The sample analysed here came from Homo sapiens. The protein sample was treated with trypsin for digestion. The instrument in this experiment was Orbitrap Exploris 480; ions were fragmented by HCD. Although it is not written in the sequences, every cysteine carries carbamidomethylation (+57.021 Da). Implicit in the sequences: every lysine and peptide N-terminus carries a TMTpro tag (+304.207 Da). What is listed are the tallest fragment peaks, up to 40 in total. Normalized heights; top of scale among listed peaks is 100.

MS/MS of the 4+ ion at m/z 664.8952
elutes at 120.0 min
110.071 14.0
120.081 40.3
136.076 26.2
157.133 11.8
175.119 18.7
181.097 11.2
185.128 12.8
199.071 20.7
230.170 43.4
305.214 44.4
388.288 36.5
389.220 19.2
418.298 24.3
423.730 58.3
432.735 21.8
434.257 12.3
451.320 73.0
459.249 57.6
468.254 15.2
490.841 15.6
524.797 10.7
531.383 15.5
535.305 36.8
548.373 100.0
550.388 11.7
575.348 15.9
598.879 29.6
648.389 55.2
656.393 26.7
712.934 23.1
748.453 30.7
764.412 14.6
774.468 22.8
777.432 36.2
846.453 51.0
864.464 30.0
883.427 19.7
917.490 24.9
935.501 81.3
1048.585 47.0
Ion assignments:
451.320	y1
548.373	y2
490.841	y3^2
598.879	y5^2
656.393	y6^2
712.934	y7^2
748.453	y8^2
434.257	b1
535.305	b2
648.389	b3
777.432	b4
864.464	b5
935.501	b6
1048.585	b7
846.453	b5-18
917.490	b6-18
157.133	int AL-28
185.128	int AL
764.412	int DSEK
305.214	intact tag
Peptide call: ETLESALIALDSEKPK
Chance of being right: 0.99
Formula: C100[13C]21H205N21[15N]6O37
Error: +0.0 ppm
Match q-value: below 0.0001
Measured neutral mass: 2655.552 Da
Residues the ladder does not order: S12-E13